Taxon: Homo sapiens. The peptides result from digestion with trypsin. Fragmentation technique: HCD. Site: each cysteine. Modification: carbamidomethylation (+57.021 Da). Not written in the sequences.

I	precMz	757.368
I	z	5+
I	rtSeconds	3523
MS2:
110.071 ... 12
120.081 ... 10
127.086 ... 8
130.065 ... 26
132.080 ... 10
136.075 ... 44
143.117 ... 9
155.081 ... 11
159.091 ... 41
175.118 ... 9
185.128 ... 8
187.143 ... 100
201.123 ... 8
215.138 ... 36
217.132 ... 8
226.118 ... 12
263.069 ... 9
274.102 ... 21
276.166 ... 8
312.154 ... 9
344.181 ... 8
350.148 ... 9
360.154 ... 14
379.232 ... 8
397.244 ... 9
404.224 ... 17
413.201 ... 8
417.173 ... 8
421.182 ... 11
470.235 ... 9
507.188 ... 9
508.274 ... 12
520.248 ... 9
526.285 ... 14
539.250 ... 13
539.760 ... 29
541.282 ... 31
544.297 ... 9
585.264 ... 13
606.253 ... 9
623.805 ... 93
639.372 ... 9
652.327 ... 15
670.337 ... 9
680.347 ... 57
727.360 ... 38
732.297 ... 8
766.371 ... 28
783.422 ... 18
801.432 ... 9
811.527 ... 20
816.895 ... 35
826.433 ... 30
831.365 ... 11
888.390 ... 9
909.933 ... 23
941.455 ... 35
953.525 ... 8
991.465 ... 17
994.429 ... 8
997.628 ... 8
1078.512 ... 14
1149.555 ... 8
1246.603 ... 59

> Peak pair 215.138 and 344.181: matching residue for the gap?
The residue mass of glutamate (E) is 129.043, which matches the gap of 129.043.

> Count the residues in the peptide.
Number of residues: 34.

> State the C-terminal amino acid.
R, that is, arginine.

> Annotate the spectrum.
- 175.118: y1
- 276.166: y2
- 404.224: y3
- 541.282: y4
- 727.360: y5
- 826.433: y6
- 941.455: y7
- 1078.512: y8
- 539.760: y8++
- 1149.555: y9
- 1246.603: y10
- 623.805: y10++
- 680.347: y11++
- 766.371: y13++
- 816.895: y14++
- 909.933: y15++
- 991.465: y16++
- 215.138: b2
- 344.181: b3
- 544.297: b5
- 801.432: b8
- 413.201: b4-H2O
- 526.285: b5-H2O
- 639.372: b6-H2O
- 783.422: b8-H2O
- 953.525: b10-H2O
- 187.143: a2
- 127.086: int(GP-CO)
- 155.081: int(GP)
- 201.123: int(SL)
- 226.118: int(GPA)
- 263.069: int(DM[+15.9949])
- 274.102: int(TGD)
- 350.148: int(YW)
- 360.154: int(PFD)
- 417.173: int(GPFD)
- 421.182: int(PAHD)
- 470.235: int(PAGPF)
- 507.188: int(PFDM[+15.9949])
- 520.248: int(PAHDV)
- 585.264: int(PAGPFD)
- 606.253: int(PFDM[+15.9949]V)
- 110.071: Imm-H
- 120.081: Imm-F
- 136.075: Imm-Y
- 159.091: Imm-W

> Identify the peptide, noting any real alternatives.
TLESLLSGLGPAGPFDM[+15.9949]VYWTGDIPAHDVWHQTR
Conf.: 99%

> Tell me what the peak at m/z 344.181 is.
It is b3 at m/z 344.181: the first 3 residues (TLE), charge 1+.

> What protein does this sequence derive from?
Sphingomyelin phosphodiesterase (SMPD1, P17405), residues 258 to 291.